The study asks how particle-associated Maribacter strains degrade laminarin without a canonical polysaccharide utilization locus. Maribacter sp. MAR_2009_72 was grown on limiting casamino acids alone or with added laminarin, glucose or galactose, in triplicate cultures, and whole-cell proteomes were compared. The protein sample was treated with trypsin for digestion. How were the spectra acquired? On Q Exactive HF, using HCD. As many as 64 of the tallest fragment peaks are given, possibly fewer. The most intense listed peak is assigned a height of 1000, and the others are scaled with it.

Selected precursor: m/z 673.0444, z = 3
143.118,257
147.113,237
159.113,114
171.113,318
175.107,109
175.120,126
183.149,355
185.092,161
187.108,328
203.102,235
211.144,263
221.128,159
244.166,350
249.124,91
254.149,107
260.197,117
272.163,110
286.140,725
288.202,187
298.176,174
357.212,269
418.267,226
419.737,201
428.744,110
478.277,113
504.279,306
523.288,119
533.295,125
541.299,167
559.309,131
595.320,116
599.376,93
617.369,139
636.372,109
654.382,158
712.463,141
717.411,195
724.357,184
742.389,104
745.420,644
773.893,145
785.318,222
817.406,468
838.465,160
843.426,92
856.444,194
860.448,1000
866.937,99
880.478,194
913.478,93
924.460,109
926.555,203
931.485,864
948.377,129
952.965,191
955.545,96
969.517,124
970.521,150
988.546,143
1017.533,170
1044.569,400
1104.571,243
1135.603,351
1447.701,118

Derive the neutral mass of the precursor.
Subtract 1.00728 from the m/z and multiply the result by 3: 2016.111 Da.

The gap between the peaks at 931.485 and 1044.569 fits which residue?
Taking the difference yields 113.084, in agreement with leucine or isoleucine (L/I), residue mass 113.084.

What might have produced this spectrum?
TTLTAAITTVLAN[+0.9840]AGLSELR [99%]

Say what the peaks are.
a2+ at 175.107, y1+ at 175.120, b2-H2O+ at 185.092, b2+ at 203.102, y2+ at 288.202, b3-H2O+ at 298.176, internal-LTAA at 357.212, y4+ at 504.279, b6-H2O+ at 541.299, b6+ at 559.309, b7-H2O+ at 654.382, y7+ at 745.420, y8-NH3+ at 843.426, y8+ at 860.448, y9-H2O+ at 913.478, y9+ at 931.485, b10-H2O+ at 955.545, y10+ at 1044.569